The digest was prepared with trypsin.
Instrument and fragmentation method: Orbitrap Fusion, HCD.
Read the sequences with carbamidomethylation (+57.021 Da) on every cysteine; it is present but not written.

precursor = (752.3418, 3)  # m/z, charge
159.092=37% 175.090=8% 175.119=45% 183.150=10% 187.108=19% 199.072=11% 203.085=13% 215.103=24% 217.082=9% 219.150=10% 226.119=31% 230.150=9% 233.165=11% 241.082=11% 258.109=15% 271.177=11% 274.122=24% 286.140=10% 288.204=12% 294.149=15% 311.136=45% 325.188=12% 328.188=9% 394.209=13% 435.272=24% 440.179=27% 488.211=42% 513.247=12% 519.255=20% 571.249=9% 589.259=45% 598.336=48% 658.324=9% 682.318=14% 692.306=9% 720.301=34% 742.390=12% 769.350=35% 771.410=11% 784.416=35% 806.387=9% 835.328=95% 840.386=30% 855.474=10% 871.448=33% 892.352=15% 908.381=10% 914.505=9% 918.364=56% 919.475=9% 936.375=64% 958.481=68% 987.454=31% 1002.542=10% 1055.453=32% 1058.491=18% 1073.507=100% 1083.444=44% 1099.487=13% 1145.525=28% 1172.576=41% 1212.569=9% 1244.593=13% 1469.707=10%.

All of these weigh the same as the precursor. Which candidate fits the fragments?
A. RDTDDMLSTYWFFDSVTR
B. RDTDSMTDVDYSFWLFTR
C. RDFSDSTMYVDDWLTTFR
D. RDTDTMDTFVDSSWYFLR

D, that is, RDTDTMDTFVDSSWYFLR. Count the b and y ions that match: 2 for A, 2 for B, 3 for C and 15 for D.

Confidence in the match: secure, 99%
Fragment assignments: y1 = 175.119; y2 = 288.204; y3 = 435.272; y4 = 598.336; y5 = 784.416; y6 = 871.448; y7 = 958.481; y8 = 1073.507; y9 = 1172.576; b4 = 488.211; b5 = 589.259; b6 = 720.301; b7 = 835.328; b8 = 936.375; b9 = 1083.444; y2-NH3 = 271.177; b5-H2O = 571.249; b8-H2O = 918.364; a6 = 692.306; a8 = 908.381; a9 = 1055.453; internal VD-CO = 187.108; internal DT-H2O = 199.072; internal VD = 215.103; internal DT = 217.082; imm. W = 159.092